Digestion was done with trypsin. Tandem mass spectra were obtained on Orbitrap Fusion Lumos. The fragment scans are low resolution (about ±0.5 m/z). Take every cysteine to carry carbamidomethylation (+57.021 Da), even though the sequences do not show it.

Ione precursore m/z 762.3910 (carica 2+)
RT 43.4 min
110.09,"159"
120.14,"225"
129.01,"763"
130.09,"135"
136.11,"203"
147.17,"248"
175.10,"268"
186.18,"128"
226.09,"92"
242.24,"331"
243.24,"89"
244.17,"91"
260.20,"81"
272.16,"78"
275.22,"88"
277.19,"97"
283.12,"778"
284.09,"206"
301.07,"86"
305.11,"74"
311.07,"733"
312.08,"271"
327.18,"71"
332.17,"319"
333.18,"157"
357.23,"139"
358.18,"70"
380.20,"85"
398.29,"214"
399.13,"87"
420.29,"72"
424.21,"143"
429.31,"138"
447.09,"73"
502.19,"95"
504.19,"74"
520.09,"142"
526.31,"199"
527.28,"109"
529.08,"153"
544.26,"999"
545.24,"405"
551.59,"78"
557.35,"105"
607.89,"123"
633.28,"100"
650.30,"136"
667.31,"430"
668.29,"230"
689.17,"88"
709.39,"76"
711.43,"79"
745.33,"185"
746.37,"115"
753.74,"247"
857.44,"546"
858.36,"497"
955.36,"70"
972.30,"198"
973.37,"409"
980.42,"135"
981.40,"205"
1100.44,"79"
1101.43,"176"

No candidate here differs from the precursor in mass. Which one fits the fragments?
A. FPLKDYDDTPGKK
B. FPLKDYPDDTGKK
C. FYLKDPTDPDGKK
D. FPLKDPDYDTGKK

C, sequence FYLKDPTDPDGKK.

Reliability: 99%
Identified fragments:
- y1, 147.17
- y2, 275.22
- y3, 332.17
- y4, 447.09
- y5, 544.26
- y8, 857.44
- y8²⁺, 429.31
- y9, 972.30
- y10, 1100.44
- b2, 311.07
- b3, 424.21
- b5, 667.31
- b8, 980.42
- y1-H2O, 129.01
- y5-H2O, 526.31
- y8-H2O²⁺, 420.29
- y9-NH3, 955.36
- b5-NH3, 650.30
- a2, 283.12
- imm(Y), 136.11
- y5 isotope, 545.24
- b5 isotope, 668.29